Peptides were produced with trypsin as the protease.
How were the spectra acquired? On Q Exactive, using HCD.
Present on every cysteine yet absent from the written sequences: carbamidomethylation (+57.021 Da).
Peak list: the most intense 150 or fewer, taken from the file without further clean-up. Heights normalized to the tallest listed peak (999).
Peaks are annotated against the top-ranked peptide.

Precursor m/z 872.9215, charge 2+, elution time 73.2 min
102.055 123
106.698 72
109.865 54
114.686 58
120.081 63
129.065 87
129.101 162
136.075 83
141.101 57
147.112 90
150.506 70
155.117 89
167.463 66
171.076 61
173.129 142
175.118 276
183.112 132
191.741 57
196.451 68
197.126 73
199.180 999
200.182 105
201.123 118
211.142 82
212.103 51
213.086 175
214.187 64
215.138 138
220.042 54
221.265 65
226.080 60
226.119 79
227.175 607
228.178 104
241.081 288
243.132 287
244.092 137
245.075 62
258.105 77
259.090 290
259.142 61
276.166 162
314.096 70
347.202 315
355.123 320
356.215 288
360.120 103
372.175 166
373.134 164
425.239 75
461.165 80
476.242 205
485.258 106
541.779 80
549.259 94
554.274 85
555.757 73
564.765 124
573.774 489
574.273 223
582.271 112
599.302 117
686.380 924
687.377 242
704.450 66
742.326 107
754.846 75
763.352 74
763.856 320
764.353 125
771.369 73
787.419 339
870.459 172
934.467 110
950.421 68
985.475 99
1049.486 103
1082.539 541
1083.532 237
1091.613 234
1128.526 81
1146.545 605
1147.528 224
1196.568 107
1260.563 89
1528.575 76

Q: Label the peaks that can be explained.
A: 175.118 y1 +R, 276.166 y2 +T, 347.202 y3 +A, 476.242 y4 +E, 686.380 y6 +PL, 787.419 y7 +T, 934.467 y8 +M[Oxidation], 1049.486 y9 +D, 1146.545 y10 +P, 573.774 y10 2+, 227.175 b2 +LL, 356.215 b3 +E, 485.258 b4 +E, 599.302 b5 +N, 259.142 y2-NH3, 870.459 y8-CH4SO, 1082.539 y10-CH4SO, 1128.526 y10-H2O, 541.779 y10-CH4SO 2+, 564.765 y10-H2O 2+, 582.271 b5-NH3, 199.180 a2, 211.142 internal PL, 212.103 internal NP, 213.086 internal PD, 215.138 internal LE-CO, 226.080 internal EN-H2O, 241.081 internal EE-H2O, 243.132 internal LE, 244.092 internal EN, 259.090 internal EE, 355.123 internal EEN-H2O, 360.120 internal PDM[Oxidation], 372.175 internal LEE, 373.134 internal EEN, 461.165 internal PDM[Oxidation]T, 102.055 imm(E), 200.182 a2 isotope, 228.178 b2 isotope, 574.273 y10 2+ isotope, 687.377 y6 isotope

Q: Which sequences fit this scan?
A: LLEENPDM[Oxidation]TPLEATR
ID confidence: 0.99